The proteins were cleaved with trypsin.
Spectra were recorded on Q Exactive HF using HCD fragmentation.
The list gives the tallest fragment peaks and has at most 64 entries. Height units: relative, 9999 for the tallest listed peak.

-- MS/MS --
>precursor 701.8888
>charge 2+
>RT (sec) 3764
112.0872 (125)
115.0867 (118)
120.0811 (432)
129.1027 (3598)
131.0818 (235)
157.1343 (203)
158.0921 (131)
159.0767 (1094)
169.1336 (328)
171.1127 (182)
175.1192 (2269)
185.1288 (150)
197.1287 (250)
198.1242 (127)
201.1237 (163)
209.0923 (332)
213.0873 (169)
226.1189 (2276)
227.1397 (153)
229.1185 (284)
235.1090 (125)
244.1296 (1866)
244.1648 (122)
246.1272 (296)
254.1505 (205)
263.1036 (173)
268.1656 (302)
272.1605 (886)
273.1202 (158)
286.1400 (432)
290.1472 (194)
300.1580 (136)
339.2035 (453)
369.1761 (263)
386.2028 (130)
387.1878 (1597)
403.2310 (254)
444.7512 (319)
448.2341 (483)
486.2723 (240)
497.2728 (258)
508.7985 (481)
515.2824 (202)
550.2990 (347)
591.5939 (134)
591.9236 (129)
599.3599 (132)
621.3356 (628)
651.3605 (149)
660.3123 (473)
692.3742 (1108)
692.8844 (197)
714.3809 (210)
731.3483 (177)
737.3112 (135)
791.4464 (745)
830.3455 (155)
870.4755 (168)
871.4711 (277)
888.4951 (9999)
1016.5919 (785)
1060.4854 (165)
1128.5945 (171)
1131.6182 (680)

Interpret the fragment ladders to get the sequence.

Charge 2+ and m/z 701.8888 put the neutral mass of the precursor at 1401.763 Da.

The y ions, taken from the C-terminus, build up from water plus a proton (19.018):
y1 175.1192: +156.1014 = R
y2 290.1472: +115.0280 = D
y3 403.2310: +113.0838 = L/I
y4 550.2990: +147.0680 = F
y5 621.3356: +71.0366 = A
y6 692.3742: +71.0386 = A
y7 791.4464: +99.0722 = V
y8 888.4951: +97.0487 = P
y9 1016.5919: +128.0968 = K
y10 1131.6182: +115.0263 = D
MH+ exceeds the last y ion by 271.15, corresponding to an unresolved gap

Beginning at a proton (1.007), read the b ions from the N-terminus:
b2 159.0767: +158.0694 = a gap that could be A + S, or G + T
b3 272.1605: +113.0838 = L/I
b4 387.1878: +115.0273 = D
b5 515.2824: +128.0946 = K

So far the sequence reads <gap 158.0694>LDKPVAAFLDR, with masses in place of the unread parts. L stands for leucine or isoleucine, which have the same mass.

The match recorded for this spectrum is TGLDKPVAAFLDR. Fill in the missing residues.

TG weighs 158.069, for the gap of 158.0694.
The peptide's calculated mass is 1401.762 Da.

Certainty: 0.99
Peak annotations: {"immonium R-NH3": 112.0872, "immonium F": 120.0811, "a2": 131.0818, "y1-NH3": 158.0921, "b2": 159.0767, "internal PV-CO": 169.1336, "internal GL": 171.1127, "y1": 175.1192, "internal PV": 197.1287, "internal LD-CO": 201.1237, "internal LD": 229.1185, "internal DK": 244.1296, "a3": 244.1648, "b3-H2O": 254.1505, "internal PVA": 268.1656, "b3": 272.1605, "y2-NH3": 273.1202, "internal GLD": 286.1400, "y2": 290.1472, "internal PVAA": 339.2035, "b4-H2O": 369.1761, "y3-NH3": 386.2028, "b4": 387.1878, "y3": 403.2310, "y8++": 444.7512, "internal PVAAF": 486.2723, "b5-H2O": 497.2728, "y9++": 508.7985, "b5": 515.2824, "y4": 550.2990, "internal PVAAFL": 599.3599, "y5": 621.3356, "y12++": 651.3605, "y6": 692.3742, "precursor-H2O++": 692.8844, "y7": 791.4464, "y8-NH3": 871.4711, "y8": 888.4951, "y9": 1016.5919, "y10": 1131.6182}